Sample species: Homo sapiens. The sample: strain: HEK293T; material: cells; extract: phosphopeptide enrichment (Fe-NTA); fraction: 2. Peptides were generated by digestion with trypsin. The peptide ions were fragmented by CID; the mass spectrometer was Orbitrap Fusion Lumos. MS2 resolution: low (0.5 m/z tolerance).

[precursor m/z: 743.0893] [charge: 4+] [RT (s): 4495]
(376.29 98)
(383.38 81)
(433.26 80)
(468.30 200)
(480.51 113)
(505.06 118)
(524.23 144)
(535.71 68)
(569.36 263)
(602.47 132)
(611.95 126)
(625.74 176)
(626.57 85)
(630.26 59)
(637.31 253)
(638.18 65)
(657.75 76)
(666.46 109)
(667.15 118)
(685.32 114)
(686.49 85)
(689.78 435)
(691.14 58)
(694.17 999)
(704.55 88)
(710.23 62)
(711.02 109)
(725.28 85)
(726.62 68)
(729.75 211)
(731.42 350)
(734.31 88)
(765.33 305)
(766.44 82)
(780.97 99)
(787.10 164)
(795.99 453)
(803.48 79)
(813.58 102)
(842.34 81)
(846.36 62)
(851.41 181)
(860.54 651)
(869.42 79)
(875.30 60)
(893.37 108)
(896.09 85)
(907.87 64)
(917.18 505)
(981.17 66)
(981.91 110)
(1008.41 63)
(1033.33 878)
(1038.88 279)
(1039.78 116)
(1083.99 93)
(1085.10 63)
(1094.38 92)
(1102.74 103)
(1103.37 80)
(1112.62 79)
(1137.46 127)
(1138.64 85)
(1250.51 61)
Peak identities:
- 468.30: y4
- 803.48: y7
- 602.47: y10(2+)
- 667.15: y11(2+)
- 731.42: y12(2+)
- 795.99: y13(2+)
- 860.54: y14(2+)
- 917.18: y15(2+)
- 981.91: y16(2+)
- 1038.88: y17(2+)
- 524.23: b2
- 637.31: b3
- 765.33: b4
- 893.37: b5
- 1008.41: b6
- 1137.46: b7
- 1250.51: b8
- 1083.99: b15(2+)
- 1112.62: b16(2+)
- 657.75: y11-H2O(2+)
- 851.41: y14-H2O(2+)
- 907.87: y15-H2O(2+)
- 638.18: b3 isotope
- 766.44: b4 isotope
- 1138.64: b7 isotope
Best match: [+229.1629]-MYLQQDELEEEEDERGPT[+79.9663]PPVR - 99%
Precursor mass error: -2.8 ppm; Share of listed intensity explained: 44%; Cleavages seen: 14 of 21; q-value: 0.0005; Organism: Homo sapiens; Precursor neutral mass: 2968.328 Da; Stretches of unproven order: M1-Y2, D13-R15, P17-T18, P19-R22